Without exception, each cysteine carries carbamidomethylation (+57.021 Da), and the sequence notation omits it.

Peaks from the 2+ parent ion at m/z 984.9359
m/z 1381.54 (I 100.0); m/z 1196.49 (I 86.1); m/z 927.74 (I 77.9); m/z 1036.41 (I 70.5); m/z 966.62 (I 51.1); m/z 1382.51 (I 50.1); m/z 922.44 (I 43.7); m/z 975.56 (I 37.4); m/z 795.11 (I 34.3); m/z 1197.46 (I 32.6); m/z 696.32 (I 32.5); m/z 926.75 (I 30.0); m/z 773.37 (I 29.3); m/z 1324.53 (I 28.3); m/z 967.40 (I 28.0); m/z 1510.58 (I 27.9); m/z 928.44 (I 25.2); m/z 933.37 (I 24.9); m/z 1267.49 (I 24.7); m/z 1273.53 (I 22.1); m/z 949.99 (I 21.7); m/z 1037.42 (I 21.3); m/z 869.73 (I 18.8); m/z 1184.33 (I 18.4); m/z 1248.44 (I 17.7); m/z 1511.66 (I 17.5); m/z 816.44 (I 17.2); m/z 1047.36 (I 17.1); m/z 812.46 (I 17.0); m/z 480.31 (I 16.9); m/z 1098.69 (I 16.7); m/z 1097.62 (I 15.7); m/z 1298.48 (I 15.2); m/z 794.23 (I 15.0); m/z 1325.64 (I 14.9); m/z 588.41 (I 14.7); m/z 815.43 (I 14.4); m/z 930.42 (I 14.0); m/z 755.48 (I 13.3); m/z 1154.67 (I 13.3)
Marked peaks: y4 at 480.31, y6 at 696.32, y8 at 922.44, y10 at 1036.41, y11 at 1196.49, y12 at 1267.49, y13 at 1324.53, y14 at 1381.54, y15 at 1510.58, y16^2 at 812.46, b5 at 588.41, b8 at 773.37, b9 at 933.37, b11 at 1047.36, b13 at 1273.53, precursor-H2O^2 at 975.56, y10 isotope at 1037.42, y11 isotope at 1197.46, y13 isotope at 1325.64, y14 isotope at 1382.51, y15 isotope at 1511.66
Shortlist: {"MVDLEGGACGGPESEGYLK": "99%"}
Intensity explained: 61%
Bond coverage: 10 of 18
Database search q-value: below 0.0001
Stretches of unproven order: M1-D3, P12-E13, S14-E15, G16-K19

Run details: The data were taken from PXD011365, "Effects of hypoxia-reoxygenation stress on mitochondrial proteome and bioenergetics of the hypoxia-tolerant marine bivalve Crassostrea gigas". Sample from Magallana gigas. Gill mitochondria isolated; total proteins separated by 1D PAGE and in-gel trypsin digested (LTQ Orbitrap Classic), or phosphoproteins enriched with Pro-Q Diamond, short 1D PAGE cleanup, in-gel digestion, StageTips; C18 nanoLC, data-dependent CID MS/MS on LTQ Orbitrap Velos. Sample details: material: gill mitochondria; extract: phosphoprotein-enriched mitochondrial proteins. Proteins were proteolysed with trypsin. Low-resolution MS/MS; allow 0.5 m/z on fragment masses.